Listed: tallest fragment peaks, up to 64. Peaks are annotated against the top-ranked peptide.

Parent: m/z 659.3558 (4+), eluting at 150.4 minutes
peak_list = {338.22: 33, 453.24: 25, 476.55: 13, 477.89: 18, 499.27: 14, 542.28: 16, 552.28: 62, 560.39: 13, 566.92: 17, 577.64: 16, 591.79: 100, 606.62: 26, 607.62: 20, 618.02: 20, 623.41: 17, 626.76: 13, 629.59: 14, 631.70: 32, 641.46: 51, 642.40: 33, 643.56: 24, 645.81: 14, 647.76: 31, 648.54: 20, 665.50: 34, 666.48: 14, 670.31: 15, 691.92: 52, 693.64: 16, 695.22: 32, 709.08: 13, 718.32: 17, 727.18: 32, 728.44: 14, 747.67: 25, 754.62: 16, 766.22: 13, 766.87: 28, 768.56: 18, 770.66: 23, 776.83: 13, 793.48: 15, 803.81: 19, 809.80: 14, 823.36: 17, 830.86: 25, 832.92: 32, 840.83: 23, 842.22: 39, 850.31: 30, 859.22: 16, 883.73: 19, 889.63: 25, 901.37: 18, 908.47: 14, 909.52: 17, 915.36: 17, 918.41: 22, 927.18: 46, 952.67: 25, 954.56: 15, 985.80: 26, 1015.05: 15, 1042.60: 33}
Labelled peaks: 338.22 (y2); 453.24 (y3); 552.28 (y4); 665.50 (y5); 952.67 (y8); 670.31 (y12++); 727.18 (y13++); 776.83 (y14++); 641.46 (b5); 954.56 (b8); 477.89 (b8++); 591.79 (b10++); 691.92 (b12++); 842.22 (b15++); 985.80 (b18++); 623.41 (b5-H2O); 927.18 (b17-H2O++); 666.48 (y5 isotope)
Interpretation: (cam)-KQLVDEIAEVLSNSVSTVIVDYR 70%
Precursor neutral mass: 2633.394 Da

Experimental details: Sample origin: Staphylococcus aureus subsp. aureus str. Newman. Digestion protease: trypsin. These are CID spectra. Low-resolution MS/MS; allow 0.5 m/z on fragment masses.